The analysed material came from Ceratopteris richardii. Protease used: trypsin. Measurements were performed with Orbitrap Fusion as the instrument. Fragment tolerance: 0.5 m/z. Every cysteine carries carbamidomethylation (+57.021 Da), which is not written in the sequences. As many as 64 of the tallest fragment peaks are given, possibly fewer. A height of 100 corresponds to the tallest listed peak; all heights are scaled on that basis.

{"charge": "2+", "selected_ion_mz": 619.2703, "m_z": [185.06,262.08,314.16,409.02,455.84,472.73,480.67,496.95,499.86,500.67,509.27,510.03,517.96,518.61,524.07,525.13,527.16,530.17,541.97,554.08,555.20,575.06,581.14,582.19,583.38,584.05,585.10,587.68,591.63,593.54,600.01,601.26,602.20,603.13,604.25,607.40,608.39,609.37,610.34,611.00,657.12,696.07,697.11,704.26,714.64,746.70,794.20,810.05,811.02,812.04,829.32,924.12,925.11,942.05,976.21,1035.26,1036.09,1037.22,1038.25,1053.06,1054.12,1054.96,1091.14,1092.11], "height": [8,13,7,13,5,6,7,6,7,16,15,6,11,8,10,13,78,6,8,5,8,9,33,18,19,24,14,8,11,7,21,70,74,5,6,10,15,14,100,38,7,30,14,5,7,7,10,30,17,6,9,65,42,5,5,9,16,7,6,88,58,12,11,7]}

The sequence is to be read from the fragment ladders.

The precursor at m/z 619.2703 with charge 2+ has a neutral mass of 1236.526 Da.

y ions, from the C-terminus, starting at water plus a proton (19.018):
y2 262.08: +243.06 = tentatively D + K/Q, or E + N, or G + W, or R + S, order unknown
y3 409.02: +146.94 = F
y4 524.07: +115.05 = D
y5 581.14: +57.07 = G
y6 696.07: +114.93 = D
y7 810.05: +113.98 = N
y8 924.12: +114.07 = N
y9 1053.06: +128.94 = E
Step from the last y ion to MH+: 184.47 = tentatively A + L/I, or P + S, order unknown

b series, reading in from the N-terminus, initial value a proton (1.007):
b2 185.06: +184.05 = tentatively A + L/I, or P + S, order unknown
b3 314.16: +129.10 = E
b5 541.97: +227.81 = tentatively D + L/I, or E + V, or M + P, or N + N, order unknown
b6 657.12: +115.15 = D
b8 829.32: +172.20 = tentatively A + T, or D + G, order unknown
b9 976.21: +146.89 = F
b10 1091.14: +114.93 = D
Remaining mass between the last b ion and MH+ - H2O: 128.38 = K/Q

From these steps alone: <184.05>ENNDGDFD(K/Q).

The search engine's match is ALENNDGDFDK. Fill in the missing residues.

AL accounts for the 184.05 gap (calc. 184.121).
Calculated mass 1236.526 Da; observed 1236.526 Da.

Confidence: 0.99
Ions assigned: 185.06 = b2, 262.08 = y2, 314.16 = b3, 409.02 = y3, 524.07 = y4, 525.13 = b5-NH3, 527.16 = y9 2+, 541.97 = b5, 581.14 = y5, 610.34 = precursor-H2O 2+, 611.00 = precursor-NH3 2+, 657.12 = b6, 696.07 = y6, 810.05 = y7, 811.02 = y7 iso1, 829.32 = b8, 924.12 = y8, 925.11 = y8 iso1, 976.21 = b9, 1035.26 = y9-H2O, 1036.09 = y9-NH3, 1037.22 = y9-NH3 iso1, 1053.06 = y9, 1054.12 = y9 iso1, 1091.14 = b10, 1092.11 = b10 iso1